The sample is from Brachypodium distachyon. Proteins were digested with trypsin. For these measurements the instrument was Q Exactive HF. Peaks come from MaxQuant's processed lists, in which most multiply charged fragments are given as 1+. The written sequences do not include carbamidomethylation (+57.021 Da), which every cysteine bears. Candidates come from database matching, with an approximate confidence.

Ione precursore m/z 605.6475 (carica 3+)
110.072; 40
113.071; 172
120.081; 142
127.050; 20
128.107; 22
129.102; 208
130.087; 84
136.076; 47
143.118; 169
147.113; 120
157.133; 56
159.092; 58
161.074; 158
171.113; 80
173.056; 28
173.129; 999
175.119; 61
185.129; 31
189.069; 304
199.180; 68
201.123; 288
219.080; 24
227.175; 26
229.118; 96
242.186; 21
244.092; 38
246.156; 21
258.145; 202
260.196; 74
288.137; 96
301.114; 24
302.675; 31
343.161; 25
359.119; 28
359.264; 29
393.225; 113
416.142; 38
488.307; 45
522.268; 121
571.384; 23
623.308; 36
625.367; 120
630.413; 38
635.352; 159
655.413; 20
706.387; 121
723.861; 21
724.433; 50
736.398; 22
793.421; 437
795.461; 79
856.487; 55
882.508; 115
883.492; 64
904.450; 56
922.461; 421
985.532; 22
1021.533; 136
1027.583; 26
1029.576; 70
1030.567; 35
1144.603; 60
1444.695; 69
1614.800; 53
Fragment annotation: {"173.129": "a2", "201.123": "b2", "129.102": "y1-H2O", "258.145": "b3", "143.118": "internal-LG-CO", "120.081": "imm. F", "147.113": "y1", "625.367": "y5", "882.508": "y8", "229.118": "internal-EV", "130.087": "y1-NH3", "171.113": "internal-LG", "260.196": "y2", "1029.576": "y9", "1444.695": "y13", "1144.603": "y10", "1614.800": "y15", "724.433": "y6", "488.307": "y4", "110.072": "imm. H", "244.092": "internal-DQ", "416.142": "internal-GDQD", "359.264": "y3", "173.056": "internal-GD", "359.119": "internal-DQD", "343.161": "internal-GLGD", "301.114": "internal-GDQ", "242.186": "y2-H2O"}
Matches:
#1 SLGLGDQDFSAVHEVLK, high
Modifications: none
Chemical formula: C80H127N21O27
Mass error: -0.2 ppm
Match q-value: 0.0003
Protein match: 6-phosphogluconate dehydrogenase NADP-binding domain-containing protein (LOC100821332, I1IAM3)
Residues: 269-285
Organism: Brachypodium distachyon
Precursor neutral mass: 1813.921 Da
Residues whose order the peaks leave open: S1-L2, G5-Q7, S10-A11